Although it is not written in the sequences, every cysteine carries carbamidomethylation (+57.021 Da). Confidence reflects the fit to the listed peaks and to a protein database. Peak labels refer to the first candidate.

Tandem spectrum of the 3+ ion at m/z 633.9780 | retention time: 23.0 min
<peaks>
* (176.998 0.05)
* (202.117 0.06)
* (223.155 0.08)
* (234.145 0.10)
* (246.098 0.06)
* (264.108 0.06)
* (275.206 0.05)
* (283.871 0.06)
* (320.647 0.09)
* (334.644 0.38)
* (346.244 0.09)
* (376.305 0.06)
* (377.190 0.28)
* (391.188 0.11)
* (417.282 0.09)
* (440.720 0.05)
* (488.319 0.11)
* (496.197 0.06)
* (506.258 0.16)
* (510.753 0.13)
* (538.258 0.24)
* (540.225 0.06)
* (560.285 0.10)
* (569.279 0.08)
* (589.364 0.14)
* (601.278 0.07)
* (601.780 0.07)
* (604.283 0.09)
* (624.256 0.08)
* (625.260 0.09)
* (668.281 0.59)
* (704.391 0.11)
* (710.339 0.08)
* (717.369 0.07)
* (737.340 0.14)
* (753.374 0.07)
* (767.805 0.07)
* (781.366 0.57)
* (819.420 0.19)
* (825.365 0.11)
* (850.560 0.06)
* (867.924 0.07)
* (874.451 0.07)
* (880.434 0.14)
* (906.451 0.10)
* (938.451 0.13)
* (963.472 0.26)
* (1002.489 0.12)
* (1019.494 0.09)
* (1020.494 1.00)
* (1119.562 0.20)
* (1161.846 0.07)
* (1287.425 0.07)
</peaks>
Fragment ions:
mz,ion
275.206,y2
346.244,y3
417.282,y4
488.319,y5
589.364,y6
704.391,y7
819.420,y8
906.451,y9
963.472,y10
1020.494,y11
510.753,y11 2+
1119.562,y12
560.285,y12 2+
540.225,b5
668.281,b7
334.644,b7 2+
781.366,b8
391.188,b8 2+
880.434,b9
440.720,b9 2+
1002.489,y11-H2O
753.374,a8
Interpretation: [Acetyl]-TMGHAGAIVGGSDDTAAAKK (0.85)
Monoisotopic mass: 1898.9156 Da | Bond coverage: 13 of 19 | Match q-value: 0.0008 | Species: Flavobacterium johnsoniae | Neutral mass: 1898.912 Da

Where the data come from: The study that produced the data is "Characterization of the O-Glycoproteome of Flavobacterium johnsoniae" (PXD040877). Derived from Flavobacterium johnsoniae UW101. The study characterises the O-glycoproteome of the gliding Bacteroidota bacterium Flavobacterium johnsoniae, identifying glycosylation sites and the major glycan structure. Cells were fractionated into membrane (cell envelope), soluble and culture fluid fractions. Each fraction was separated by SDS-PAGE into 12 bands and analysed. Sample details: strain: UW101; extract: SDS-PAGE gel bands, trypsin digest. The proteins had been digested by trypsin. Instrument for these spectra: Orbitrap Fusion Lumos.